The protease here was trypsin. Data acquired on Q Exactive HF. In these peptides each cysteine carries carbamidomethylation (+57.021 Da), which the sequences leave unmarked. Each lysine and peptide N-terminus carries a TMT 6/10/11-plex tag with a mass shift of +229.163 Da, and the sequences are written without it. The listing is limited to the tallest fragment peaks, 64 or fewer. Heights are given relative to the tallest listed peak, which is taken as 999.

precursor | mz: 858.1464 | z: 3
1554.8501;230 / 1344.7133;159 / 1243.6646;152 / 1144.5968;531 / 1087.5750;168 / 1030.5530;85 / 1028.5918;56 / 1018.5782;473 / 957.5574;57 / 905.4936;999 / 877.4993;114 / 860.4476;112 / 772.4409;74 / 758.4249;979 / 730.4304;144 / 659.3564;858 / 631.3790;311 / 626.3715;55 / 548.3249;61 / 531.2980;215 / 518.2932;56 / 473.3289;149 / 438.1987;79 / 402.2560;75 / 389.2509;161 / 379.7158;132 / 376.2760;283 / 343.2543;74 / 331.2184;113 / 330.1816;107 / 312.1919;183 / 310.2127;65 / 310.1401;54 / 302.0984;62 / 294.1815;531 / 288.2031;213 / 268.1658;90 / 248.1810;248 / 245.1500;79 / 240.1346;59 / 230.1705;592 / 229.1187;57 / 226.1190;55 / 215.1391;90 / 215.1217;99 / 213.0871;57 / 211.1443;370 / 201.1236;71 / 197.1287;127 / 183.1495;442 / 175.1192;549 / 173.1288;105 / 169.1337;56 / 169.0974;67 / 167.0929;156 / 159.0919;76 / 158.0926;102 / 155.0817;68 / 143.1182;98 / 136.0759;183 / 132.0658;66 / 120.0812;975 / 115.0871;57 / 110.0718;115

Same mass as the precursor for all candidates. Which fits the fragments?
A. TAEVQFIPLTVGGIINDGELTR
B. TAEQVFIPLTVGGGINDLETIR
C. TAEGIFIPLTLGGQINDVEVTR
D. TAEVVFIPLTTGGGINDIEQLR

The answer is B.

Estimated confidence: near certain, 99%
Matched peaks: 905.49 b6, 758.42 b5, 120.08 imm. F, 659.36 b4, 230.17 whole tag, 175.12 y1, 294.18 PLT-H2O internal, 1144.60 y11, 1018.58 b7, 183.15 IP-CO internal, 211.14 IP internal, 631.38 y5, 1554.85 y15, 531.30 b3, 288.20 y2, 312.19 PLT internal, 1087.58 y10, 389.25 y3, 1344.71 y13, 1243.66 y12, 730.43 a5, 197.13 LT-H2O internal, 877.50 a6, 331.22 b1, 860.45 y7, 173.13 TV-CO internal, 158.09 y1-NH3, 215.14 LT internal, 1030.55 y9, 402.26 b2, 201.12 TV internal, 229.12 DL internal, 518.29 y4